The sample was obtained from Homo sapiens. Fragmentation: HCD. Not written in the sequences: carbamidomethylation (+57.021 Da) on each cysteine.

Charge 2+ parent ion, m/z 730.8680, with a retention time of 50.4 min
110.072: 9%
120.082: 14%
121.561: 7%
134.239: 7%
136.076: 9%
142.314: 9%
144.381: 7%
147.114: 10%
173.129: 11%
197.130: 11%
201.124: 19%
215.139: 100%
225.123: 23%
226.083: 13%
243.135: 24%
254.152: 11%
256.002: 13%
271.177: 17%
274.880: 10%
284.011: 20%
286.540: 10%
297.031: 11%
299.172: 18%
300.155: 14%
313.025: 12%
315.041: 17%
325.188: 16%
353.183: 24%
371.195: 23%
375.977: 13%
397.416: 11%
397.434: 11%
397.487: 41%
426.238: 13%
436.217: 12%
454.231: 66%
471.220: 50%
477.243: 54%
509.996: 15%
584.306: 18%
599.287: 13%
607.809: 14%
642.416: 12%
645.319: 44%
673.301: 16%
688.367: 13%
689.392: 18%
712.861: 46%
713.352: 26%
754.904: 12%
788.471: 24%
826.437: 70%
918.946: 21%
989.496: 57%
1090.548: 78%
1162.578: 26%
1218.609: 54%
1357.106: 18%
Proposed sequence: ELGATYLELHSLD (99%)
Mods: none
Theoretical neutral mass: 1459.7195 Da
Error: +1.3 ppm
Share of listed intensity explained: 51%
Bonds covered: 9 of 12
Protein match: Rho-related BTB domain-containing protein 3 (RHOBTB3, O94955)
Residues: 167-179
Species: Homo sapiens
Observed mass: 1459.721 Da
Assignments:
mz,ion
110.072,imm. H
136.076,imm. Y
173.129,internal-SL-CO
201.124,internal-SL
215.139,a2
225.123,b2-H2O
243.135,b2
300.155,b3
353.183,b4-H2O
371.195,b4
454.231,b5-H2O
471.220,y4
584.306,y5
607.809,b11^2
713.352,y6
826.437,y7
989.496,y8
1090.548,y9
1218.609,y11